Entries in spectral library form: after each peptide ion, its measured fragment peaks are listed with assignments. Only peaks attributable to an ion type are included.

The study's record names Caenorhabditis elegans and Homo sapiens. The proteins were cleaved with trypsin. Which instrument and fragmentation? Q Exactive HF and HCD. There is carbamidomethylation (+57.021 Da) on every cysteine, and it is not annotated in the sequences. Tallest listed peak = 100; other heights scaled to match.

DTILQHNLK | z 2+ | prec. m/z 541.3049
84.045[7.2%] [Imm-Q-NH3]
84.082[14.7%] [Imm-K-NH3]
86.097[100.0%] [Imm-L/I]
101.071[11.6%] [Imm-Q]
110.072[43.7%] [Imm-H]
129.103[22.7%] [y1-H2O]
130.087[14.4%] [y1-NH3]
147.113[23.8%] [y1]
189.087[16.8%] [a2]
199.071[7.2%] [b2-H2O]
217.082[19.8%] [b2]
312.155[15.5%] [b3-H2O]
374.241[7.1%] [y3]
511.301[12.1%] [y4]
622.335[7.1%] [y5-NH3]
752.447[14.1%] [y6]
Estimated probability: 99%

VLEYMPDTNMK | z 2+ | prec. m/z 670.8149
102.055[26.6%] [Imm-E]
104.053[17.6%] [Imm-M]
129.102[52.3%] [y1-H2O]
130.086[24.1%] [y1-NH3]
136.076[45.7%] [Imm-Y]
147.113[44.4%] [y1]
185.165[100.0%] [a2]
213.160[66.7%] [b2]
342.202[21.8%] [b3]
428.177[11.9%] [internal PDTN]
493.245[22.2%] [y4]
559.214[10.8%] [internal PDTNM]
705.323[68.4%] [y6]
836.366[14.7%] [y7]
999.429[13.1%] [y8]
Estimated probability: 99%